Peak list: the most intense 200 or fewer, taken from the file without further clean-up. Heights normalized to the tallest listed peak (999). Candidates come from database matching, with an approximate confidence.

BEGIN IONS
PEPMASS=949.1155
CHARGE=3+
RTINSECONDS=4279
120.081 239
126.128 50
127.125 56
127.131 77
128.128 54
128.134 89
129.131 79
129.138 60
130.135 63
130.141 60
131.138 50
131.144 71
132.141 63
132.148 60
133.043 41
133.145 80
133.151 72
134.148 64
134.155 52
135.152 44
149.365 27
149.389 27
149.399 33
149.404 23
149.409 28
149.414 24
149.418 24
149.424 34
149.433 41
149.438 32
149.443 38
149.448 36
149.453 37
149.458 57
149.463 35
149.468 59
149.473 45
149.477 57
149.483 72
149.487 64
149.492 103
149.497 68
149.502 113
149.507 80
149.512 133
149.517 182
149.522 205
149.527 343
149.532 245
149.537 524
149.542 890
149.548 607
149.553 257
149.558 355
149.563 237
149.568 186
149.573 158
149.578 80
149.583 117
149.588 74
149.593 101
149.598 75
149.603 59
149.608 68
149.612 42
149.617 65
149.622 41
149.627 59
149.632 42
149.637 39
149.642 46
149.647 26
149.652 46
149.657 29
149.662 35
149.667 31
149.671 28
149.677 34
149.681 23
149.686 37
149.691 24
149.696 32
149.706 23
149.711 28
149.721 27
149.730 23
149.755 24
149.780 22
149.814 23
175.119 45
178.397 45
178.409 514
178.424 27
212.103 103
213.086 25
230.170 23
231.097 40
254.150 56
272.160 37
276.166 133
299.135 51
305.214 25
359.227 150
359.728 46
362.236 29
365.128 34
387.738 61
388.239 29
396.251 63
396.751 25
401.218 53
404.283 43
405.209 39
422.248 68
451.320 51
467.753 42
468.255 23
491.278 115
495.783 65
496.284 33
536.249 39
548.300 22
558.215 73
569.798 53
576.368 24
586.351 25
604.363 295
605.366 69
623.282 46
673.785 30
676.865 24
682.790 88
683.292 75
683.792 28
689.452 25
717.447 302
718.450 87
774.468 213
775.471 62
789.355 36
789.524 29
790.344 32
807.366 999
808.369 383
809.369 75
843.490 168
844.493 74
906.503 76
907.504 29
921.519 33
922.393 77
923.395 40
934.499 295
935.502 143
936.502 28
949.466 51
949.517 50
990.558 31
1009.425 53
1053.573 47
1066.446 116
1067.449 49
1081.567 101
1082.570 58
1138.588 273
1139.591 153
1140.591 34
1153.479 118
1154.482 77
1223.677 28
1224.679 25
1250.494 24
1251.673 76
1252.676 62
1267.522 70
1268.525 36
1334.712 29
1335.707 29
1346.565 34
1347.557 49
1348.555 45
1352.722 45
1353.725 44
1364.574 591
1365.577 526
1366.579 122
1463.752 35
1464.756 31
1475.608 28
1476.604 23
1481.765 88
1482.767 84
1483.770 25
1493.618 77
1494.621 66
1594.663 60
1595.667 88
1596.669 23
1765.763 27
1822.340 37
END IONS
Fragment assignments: 807.366 -> y7, 1364.574 -> y13, 1365.577 -> y13 isotope, 808.369 -> y7 isotope, 717.447 -> b4, 934.499 -> b6, 604.363 -> b3, 1138.588 -> b8, 120.081 -> immonium F, 774.468 -> b5, 1139.591 -> b8 isotope, 935.502 -> b6 isotope, 276.166 -> y2, 1366.579 -> y13 2nd isotope, 1153.479 -> y11, 1066.446 -> y10, 491.278 -> b2, 1081.567 -> b7, 128.134 -> tag reporter, 1481.765 -> b11, 682.790 -> y13^2, 1595.667 -> y15 isotope, 718.450 -> b4 isotope, 1482.767 -> b11 isotope, 133.145 -> tag reporter, 129.131 -> tag reporter, 127.131 -> tag reporter, 922.393 -> y8, 1493.618 -> y14, 1154.482 -> y11 isotope, 906.503 -> a6, 1251.673 -> b9, 809.369 -> y7 2nd isotope, 683.292 -> y13^2 isotope, 558.215 -> internal-PNSGSD, 133.151 -> tag reporter, 131.144 -> tag reporter, 1267.522 -> y12, 605.366 -> b3 isotope, 1494.621 -> y14 isotope, 134.148 -> tag reporter, 130.135 -> tag reporter, 132.141 -> tag reporter, 775.471 -> b5 isotope, 1252.676 -> b9 isotope, 129.138 -> tag reporter, 132.148 -> tag reporter, 130.141 -> tag reporter, 1594.663 -> y15, 1082.570 -> b7 isotope, 127.125 -> tag reporter, 254.150 -> internal-GLT-18, 128.128 -> tag reporter, 1009.425 -> y9, 134.155 -> tag reporter, 299.135 -> internal-PNS, 126.128 -> tag reporter, 131.138 -> tag reporter, 1347.557 -> y13-17, 1067.449 -> y10 isotope, 1053.573 -> a7, 623.282 -> y5, 1348.555 -> y13-17 isotope, 175.119 -> y1, 1352.722 -> b10, 135.152 -> tag reporter, 1353.725 -> b10 isotope, 133.043 -> immonium C(cam), 923.395 -> y8 isotope, 536.249 -> y4, 405.209 -> y3, 272.160 -> internal-GLT, 1268.525 -> y12 isotope, 789.355 -> y7-18, 1463.752 -> b11-18, 365.128 -> internal-GC[Carbamidomethyl]F, 1140.591 -> b8 2nd isotope, 1346.565 -> y13-18, 790.344 -> y7-17, 1464.756 -> b11-18 isotope, 673.785 -> y13-18^2, 1334.712 -> b10-18, 362.236 -> b1, 1335.707 -> b10-18 isotope, 907.504 -> a6 isotope, 1223.677 -> a9, 683.792 -> y13^2 2nd isotope, 1475.608 -> y14-18, 936.502 -> b6 2nd isotope, 1483.770 -> b11 2nd isotope, 586.351 -> b3-18, 1224.679 -> a9 isotope, 305.214 -> cleaved tag, 689.452 -> a4, 1250.494 -> y12-17, 576.368 -> a3, 1596.669 -> y15 2nd isotope, 1476.604 -> y14-18 isotope
First choice: [TMTpro]-GELLGC[Carbamidomethyl]FGLTEPNSGSDPSSMETR
Confidence: very high, 99%
Close rivals: none in contention
Modified residues: a TMTpro tag on the N-terminus and carbamidomethylation on C6 | Precursor error: +0.6 ppm | Explained intensity: 51% | Bond coverage: 22 of 23 | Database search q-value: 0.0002 | Source protein: Glutaryl-CoA dehydrogenase, mitochondrial (GCDH, Q92947) | Position in protein: 171-194 | Precursor neutral mass: 2844.325 Da | Residues whose order the peaks leave open: P18-S19

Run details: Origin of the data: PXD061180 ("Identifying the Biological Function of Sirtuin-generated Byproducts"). The sample derives from Homo sapiens. Sample details: strain: HCT116; material: cell lysate; extract: soluble fraction after 48-58 °C heat gradient; multiplexed treatments: water control, O-acetyl-ADP-ribose, ADP-ribose, nicotinamide, NAD, AMP (1 mM each). The digestion used trypsin. The fragmentation method was HCD, and the measurements were made on Orbitrap Fusion Lumos.